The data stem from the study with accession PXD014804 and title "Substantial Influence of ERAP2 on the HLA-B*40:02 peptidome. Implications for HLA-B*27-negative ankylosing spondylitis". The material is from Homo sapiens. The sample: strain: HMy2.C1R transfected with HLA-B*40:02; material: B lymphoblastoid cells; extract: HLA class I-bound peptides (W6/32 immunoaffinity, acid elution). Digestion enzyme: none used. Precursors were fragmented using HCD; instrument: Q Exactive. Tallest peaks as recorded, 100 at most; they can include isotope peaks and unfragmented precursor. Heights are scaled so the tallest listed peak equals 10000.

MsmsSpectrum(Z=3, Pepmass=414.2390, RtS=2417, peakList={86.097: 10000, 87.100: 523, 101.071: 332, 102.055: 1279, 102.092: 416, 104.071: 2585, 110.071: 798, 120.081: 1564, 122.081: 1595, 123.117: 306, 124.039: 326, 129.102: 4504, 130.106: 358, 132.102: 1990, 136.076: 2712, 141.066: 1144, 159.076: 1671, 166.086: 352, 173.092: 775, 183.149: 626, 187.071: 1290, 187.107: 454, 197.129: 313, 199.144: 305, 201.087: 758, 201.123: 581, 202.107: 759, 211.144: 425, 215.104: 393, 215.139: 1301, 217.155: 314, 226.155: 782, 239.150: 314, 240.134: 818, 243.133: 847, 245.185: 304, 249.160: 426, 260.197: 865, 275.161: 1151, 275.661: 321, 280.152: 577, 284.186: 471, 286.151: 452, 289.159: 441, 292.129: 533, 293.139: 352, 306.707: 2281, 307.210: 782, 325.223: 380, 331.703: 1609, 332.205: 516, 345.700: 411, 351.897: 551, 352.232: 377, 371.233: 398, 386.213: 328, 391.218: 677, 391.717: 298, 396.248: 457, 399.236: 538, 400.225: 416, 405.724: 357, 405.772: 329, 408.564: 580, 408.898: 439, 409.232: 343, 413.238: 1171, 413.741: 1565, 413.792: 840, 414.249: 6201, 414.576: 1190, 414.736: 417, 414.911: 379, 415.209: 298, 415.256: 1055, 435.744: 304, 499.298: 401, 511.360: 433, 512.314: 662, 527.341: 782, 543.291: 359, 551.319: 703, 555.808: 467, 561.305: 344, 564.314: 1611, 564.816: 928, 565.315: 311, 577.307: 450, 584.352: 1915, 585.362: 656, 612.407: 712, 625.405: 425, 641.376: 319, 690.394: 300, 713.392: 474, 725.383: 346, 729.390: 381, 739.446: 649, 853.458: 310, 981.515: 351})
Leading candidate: REKYLYQKI (almost certain, 99%)
Modifications: none | Precursor error: -1.9 ppm | Share of listed intensity explained: 27% | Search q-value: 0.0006 | Taxon: Homo sapiens
Peak identities:
86.097	imm. L/I
87.100	imm. L/I isotope
101.071	imm. Q
102.055	imm. E
132.102	y1
136.076	imm. Y
260.197	y2
280.152	b4-H2O^2
286.151	b2
289.159	b4^2
345.700	b5^2
371.233	y3-NH3
405.724	y6-NH3^2
408.564	p-NH3^3
408.898	p-NH3^3 isotope
409.232	p-NH3^3 2nd isotope
551.319	y4
577.307	b4
690.394	b5
853.458	b6
981.515	b7